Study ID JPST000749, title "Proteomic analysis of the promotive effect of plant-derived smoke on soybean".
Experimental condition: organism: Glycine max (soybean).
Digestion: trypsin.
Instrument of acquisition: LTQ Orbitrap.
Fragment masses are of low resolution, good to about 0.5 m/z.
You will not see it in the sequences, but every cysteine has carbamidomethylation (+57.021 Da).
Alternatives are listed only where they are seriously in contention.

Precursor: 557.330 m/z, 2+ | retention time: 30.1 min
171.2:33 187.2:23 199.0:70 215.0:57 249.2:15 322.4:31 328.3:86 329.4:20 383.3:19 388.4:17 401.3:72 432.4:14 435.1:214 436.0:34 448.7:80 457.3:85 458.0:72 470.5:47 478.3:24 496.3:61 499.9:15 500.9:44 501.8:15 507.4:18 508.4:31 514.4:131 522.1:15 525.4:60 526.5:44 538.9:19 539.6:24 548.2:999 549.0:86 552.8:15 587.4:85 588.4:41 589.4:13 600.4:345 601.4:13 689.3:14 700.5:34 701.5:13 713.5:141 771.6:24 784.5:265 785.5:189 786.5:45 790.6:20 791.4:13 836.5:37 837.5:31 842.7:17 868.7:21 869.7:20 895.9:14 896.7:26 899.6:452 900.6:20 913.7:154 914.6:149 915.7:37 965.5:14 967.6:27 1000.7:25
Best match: LTGEIPATLAK
How sure: very strong, 99%
Modifications: none | Elemental formula: C50H88N12O16 | Calculated mass: 1112.6441 Da | Backbone bonds with an ion: 6 of 10 | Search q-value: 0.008 | Precursor neutral mass: 1112.645 Da | Order taken from the database: G3-E4, P6-L9
Labelled peaks:
187.2	a2
215.0	b2
401.3	b4
496.3	b5-H2O
500.9	y10++
514.4	b5
548.2	parent-H2O++
600.4	y6
601.4	y6 13C
713.5	y7
896.7	b9
899.6	y9
900.6	y9 13C
967.6	b10
1000.7	y10